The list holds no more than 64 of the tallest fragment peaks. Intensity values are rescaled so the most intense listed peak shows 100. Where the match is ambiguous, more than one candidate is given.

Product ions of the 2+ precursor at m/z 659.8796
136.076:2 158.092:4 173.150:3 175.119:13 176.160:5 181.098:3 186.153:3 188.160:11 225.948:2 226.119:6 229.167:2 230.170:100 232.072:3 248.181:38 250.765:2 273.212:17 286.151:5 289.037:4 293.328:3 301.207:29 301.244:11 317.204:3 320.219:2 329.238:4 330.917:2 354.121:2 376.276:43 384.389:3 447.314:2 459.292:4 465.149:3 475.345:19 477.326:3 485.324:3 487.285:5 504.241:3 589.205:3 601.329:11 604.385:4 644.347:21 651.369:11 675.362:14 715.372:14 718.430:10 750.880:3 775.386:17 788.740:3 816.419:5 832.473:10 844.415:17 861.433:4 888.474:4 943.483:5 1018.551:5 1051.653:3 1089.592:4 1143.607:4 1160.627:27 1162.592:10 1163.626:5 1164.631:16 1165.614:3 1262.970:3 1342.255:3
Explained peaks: 376.28 is y1 +K(tmt), 475.35 is y2 +V, 604.39 is y3 +E, 718.43 is y4 +N, 832.47 is y5 +N, 1018.55 is y6 +W, 301.21 is b1 +(tmt)-A, 487.29 is b2 +W, 601.33 is b3 +N, 715.37 is b4 +N, 844.42 is b5 +E, 943.48 is b6 +V, 273.21 is a1, 459.29 is a2, 816.42 is a5, 651.37 is precursor-17^2, 230.17 is tag ion
Best candidate: (tmt)-AWNNEVK(tmt) 99%
Formula: C54[13C]8H97N13[15N]2O16
Monoisotopic mass: 1317.7447 Da
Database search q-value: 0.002
Protein: Alpha-aminoadipic semialdehyde dehydrogenase (ALDH7A1, P49419)
Organism: Homo sapiens
Neutral mass: 1317.745 Da
Termini: one end was not made by the enzyme

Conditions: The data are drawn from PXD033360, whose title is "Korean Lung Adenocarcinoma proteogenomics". The biological source of the sample is Homo sapiens. Sample conditions: material: lung tissue; clinical group: never-smoker lung adenocarcinoma without EGFR or ALK alteration; extract: tryptic peptides, high-pH reversed-phase fraction, global proteome; fraction: 24. Digestion protease: trypsin. Spectra were recorded on Q Exactive using HCD fragmentation.